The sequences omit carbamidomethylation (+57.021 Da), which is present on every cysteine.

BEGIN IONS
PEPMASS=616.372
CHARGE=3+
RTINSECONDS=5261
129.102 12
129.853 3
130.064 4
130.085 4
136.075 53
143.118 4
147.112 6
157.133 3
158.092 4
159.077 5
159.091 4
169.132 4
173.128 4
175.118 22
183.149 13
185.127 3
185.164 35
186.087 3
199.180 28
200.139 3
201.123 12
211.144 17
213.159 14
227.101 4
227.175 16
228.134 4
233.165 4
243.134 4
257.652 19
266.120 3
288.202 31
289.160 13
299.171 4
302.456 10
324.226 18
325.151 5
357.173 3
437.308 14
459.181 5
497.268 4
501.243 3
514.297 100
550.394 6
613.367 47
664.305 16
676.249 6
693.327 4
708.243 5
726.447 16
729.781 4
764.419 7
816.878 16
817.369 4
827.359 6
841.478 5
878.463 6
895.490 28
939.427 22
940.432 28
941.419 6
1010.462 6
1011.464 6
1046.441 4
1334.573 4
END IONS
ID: LLPLLLTGANDIVPEIR [99%]
Modifications: none
Cleavages seen: 10 of 16
Order not shown by the fragments: L6-N10, P14-E15
Peak annotations: 175.118 [y(1)]; 288.202 [y(2)]; 514.297 [y(4)]; 257.652 [y(4)^2+]; 613.367 [y(5)]; 726.447 [y(6)]; 841.478 [y(7)]; 227.175 [b(2)]; 324.226 [b(3)]; 437.308 [b(4)]; 550.394 [b(5)]; 158.092 [y(1)-17]; 497.268 [y(4)-17]; 199.180 [a(2)]; 159.077 [internal-TG]; 183.149 [internal-LP-28]; 185.164 [internal-IV-28]; 186.087 [internal-AN]; 211.144 [internal-LP]; 213.159 [internal-IV]; 227.101 [internal-PE]; 243.134 [internal-EI]

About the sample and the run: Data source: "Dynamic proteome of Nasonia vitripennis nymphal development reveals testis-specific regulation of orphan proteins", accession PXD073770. The sample comes from Nasonia vitripennis. Cleavage enzyme: trypsin. The data come from Q Exactive HF.